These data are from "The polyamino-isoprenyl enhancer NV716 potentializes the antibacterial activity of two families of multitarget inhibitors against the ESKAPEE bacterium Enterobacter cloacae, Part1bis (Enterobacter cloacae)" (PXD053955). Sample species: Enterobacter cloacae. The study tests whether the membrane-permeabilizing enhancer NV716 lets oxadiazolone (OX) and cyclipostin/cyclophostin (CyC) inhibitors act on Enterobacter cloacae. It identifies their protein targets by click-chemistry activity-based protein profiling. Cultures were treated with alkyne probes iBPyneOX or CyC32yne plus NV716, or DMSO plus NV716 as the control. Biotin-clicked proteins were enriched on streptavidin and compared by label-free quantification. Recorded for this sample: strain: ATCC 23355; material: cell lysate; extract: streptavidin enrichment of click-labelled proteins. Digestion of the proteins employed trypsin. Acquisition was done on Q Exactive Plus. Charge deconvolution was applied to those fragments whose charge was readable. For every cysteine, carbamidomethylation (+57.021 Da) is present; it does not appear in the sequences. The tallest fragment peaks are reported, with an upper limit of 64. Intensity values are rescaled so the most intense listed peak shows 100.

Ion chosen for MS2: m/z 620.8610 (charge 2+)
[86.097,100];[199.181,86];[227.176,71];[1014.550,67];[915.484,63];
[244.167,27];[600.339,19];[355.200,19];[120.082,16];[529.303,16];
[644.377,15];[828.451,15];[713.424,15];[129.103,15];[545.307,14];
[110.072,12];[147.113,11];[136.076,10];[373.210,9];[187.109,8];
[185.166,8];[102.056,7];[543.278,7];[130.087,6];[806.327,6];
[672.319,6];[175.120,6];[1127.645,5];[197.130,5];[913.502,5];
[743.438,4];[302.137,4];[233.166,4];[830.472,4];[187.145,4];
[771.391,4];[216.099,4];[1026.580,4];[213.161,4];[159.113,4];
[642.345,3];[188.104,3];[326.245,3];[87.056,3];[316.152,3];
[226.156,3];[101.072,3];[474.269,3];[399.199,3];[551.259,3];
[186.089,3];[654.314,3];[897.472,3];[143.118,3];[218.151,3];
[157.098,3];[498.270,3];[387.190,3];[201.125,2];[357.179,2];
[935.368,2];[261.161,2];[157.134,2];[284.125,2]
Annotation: 147.113 [y1 +K]; 244.167 [y2 +P]; 373.210 [y3 +E]; 529.303 [y5 +GV]; 600.339 [y6 +A]; 713.424 [y7 +L]; 828.451 [y8 +D]; 915.484 [y9 +S]; 1014.550 [y10 +V]; 1127.645 [y11 +L]; 227.176 [b2 +LL]; 326.245 [b3 +V]; 129.103 [y1-18]; 130.087 [y1-17]; 226.156 [y2-18]; 355.200 [y3-18]; 897.472 [y9-18]; 199.181 [a2]; 157.098 [int GV]; 159.113 [int VS-28]; 185.166 [int LV-28]; 187.109 [int VS]; 213.161 [int LV]; 284.125 [int VSD-18]; 302.137 [int VSD]; 316.152 [int SDL]; 357.179 [int DLAG]; 387.190 [int SDLA]; 86.097 [imm L/I]; 102.056 [imm E]
First choice: LLVSDLAGVEPK
Estimated confidence: confident
Chemical formula: C56H97N13O18 | Theoretical neutral mass: 1239.7075 Da | Bond coverage: 10 of 11 | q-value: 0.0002 | Observed mass: 1239.707 Da | Order not fixed by the main ion series: G8-V9